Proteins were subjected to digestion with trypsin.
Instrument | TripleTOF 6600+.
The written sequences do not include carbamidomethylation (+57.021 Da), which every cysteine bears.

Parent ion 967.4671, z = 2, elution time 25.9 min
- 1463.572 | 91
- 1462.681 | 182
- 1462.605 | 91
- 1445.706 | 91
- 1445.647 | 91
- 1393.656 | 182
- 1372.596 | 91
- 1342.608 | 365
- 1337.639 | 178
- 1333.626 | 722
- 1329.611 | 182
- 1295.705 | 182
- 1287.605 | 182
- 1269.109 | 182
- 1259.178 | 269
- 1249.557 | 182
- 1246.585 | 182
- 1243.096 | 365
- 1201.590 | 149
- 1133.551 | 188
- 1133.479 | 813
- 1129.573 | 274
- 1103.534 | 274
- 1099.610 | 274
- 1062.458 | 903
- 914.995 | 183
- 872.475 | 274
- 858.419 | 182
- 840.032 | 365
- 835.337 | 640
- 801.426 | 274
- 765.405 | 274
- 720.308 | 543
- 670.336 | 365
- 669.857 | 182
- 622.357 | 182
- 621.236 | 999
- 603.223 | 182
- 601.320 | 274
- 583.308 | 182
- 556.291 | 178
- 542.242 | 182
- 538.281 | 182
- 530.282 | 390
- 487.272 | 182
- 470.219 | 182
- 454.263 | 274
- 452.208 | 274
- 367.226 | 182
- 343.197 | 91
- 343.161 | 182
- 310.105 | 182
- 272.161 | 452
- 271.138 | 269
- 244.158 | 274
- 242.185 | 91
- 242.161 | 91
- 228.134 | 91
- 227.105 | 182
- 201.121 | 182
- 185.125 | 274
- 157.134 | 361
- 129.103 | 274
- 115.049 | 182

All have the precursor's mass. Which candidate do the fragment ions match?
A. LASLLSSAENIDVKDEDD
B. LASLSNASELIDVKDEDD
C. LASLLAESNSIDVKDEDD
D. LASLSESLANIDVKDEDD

D.

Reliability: very strong, 99%
Peak assignments: 157.134 a2; 185.125 b2; 228.134 internal NI; 272.161 b3; 343.161 internal NID; 343.197 internal DVK; 454.263 b5-H2O; 583.308 b6-H2O; 601.320 b6; 603.223 y5-H2O; 621.236 y5; 670.336 b7-H2O; 720.308 y6; 801.426 b8; 835.337 y7; 872.475 b9; 1062.458 y9; 1099.610 b11; 1133.479 y10; 1246.585 y11; 1295.705 b13-H2O; 1333.626 y12; 1445.647 y13-NH3; 1462.681 y13